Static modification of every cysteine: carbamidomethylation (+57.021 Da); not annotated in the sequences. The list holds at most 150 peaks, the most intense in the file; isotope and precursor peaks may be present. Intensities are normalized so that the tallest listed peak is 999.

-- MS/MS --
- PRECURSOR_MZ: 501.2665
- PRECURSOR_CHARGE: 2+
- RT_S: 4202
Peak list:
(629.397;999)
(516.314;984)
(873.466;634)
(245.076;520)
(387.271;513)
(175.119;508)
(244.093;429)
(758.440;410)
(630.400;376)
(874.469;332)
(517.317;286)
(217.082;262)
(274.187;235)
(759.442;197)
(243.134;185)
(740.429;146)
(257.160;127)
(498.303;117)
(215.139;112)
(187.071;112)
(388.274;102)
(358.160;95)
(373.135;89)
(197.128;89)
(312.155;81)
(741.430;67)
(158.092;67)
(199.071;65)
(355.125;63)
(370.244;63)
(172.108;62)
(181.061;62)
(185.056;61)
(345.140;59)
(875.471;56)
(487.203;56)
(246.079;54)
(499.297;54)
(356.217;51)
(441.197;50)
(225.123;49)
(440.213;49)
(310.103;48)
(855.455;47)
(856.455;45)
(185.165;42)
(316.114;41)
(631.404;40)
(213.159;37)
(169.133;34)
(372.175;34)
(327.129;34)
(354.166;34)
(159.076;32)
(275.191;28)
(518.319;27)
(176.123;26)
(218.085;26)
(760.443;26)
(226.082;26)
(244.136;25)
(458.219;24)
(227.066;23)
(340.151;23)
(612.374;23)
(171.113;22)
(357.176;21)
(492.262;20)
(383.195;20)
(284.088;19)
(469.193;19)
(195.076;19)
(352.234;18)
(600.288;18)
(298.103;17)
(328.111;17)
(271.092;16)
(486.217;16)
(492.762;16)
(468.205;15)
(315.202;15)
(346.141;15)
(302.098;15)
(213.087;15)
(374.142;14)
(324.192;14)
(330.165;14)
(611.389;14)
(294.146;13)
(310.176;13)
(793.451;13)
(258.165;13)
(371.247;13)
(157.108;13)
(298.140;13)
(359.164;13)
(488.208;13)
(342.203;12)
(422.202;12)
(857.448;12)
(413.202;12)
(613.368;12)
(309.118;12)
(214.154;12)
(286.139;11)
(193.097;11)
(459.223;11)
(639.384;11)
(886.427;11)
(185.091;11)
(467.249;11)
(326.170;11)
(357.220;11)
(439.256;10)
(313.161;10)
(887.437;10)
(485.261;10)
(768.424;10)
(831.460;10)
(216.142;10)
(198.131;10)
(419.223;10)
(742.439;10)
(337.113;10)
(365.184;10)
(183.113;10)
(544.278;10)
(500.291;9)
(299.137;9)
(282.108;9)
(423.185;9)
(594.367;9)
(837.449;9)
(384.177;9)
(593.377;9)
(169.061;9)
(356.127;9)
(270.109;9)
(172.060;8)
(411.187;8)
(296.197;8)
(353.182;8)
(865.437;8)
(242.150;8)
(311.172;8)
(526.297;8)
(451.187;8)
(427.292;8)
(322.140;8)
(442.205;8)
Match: GADELELVR
Confidence: 0.99
Calculated monoisotopic mass: 1000.5189 Da
Precursor mass error: -0.5 ppm
Share of listed intensity explained: 86%
Bonds covered: 7 of 8
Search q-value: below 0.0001
Source protein: Glutamate dehydrogenase (SPO1743, Q5LSM4)
Taxon: Ruegeria pomeroyi
Precursor neutral mass: 1000.518 Da
Order taken from the database: G1-A2
Peak assignments: y1 at 175.12, y2 at 274.19, y3 at 387.27, y4 at 516.31, y5 at 629.40, y5 2+ at 315.20, y6 at 758.44, y7 at 873.47, b3 at 244.09, b4 at 373.14, b5 at 486.22, y1-H2O at 157.11, y1-NH3 at 158.09, y2-NH3 at 257.16, y3-NH3 at 370.24, y4-H2O at 498.30, y5-H2O at 611.39, y5-NH3 at 612.37, y6-H2O at 740.43, y7-H2O at 855.46, b3-H2O at 226.08, b4-H2O at 355.13, b5-H2O at 468.21, a4 at 345.14, prec-H2O 2+ at 492.26, internal AD-CO at 159.08, internal LV-CO at 185.17, internal AD at 187.07, internal LV at 213.16, internal EL-CO at 215.14, internal DE-CO at 217.08, internal EL-H2O at 225.12, internal DE-H2O at 227.07, internal EL at 243.13, internal DE at 245.08, internal ADE-H2O at 298.10, internal ADE at 316.11, internal ELV-H2O at 324.19, internal DEL-H2O at 340.15, internal ELV at 342.20, internal ELE-H2O at 354.17, internal LEL at 356.22, internal DEL at 358.16, internal ELE at 372.18, internal ELEL at 485.26, internal DELE at 487.20, y1 isotope at 176.12, internal EL-CO isotope at 216.14, internal DE-CO isotope at 218.09, internal EL isotope at 244.14, internal DE isotope at 246.08, y2-NH3 isotope at 258.17, y2 isotope at 275.19, a4 isotope at 346.14, b4-H2O isotope at 356.13, internal LEL isotope at 357.22, internal DEL isotope at 359.16, y3-NH3 isotope at 371.25, b4 isotope at 374.14, y3 isotope at 388.27, internal DELE isotope at 488.21, prec-H2O 2+ isotope at 492.76, y4 isotope at 517.32, y4 2nd isotope at 518.32, y5 isotope at 630.40, y5 2nd isotope at 631.40, y6-H2O isotope at 741.43, y6-H2O 2nd isotope at 742.44, y6 isotope at 759.44, y6 2nd isotope at 760.44, y7-H2O isotope at 856.46, y7 isotope at 874.47, y7 2nd isotope at 875.47

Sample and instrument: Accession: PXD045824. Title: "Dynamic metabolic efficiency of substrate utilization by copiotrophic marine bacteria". Species listed for the study: Alteromonas macleodii and Ruegeria pomeroyi DSS-3. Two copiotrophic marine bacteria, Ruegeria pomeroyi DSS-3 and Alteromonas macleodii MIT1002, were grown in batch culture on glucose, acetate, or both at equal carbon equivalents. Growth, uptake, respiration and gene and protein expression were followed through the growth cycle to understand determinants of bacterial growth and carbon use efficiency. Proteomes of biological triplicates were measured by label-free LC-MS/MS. The sample: strain: DSS-3; material: cells; medium: glucose + acetate. enzyme=trypsin. Instrument = Orbitrap Fusion.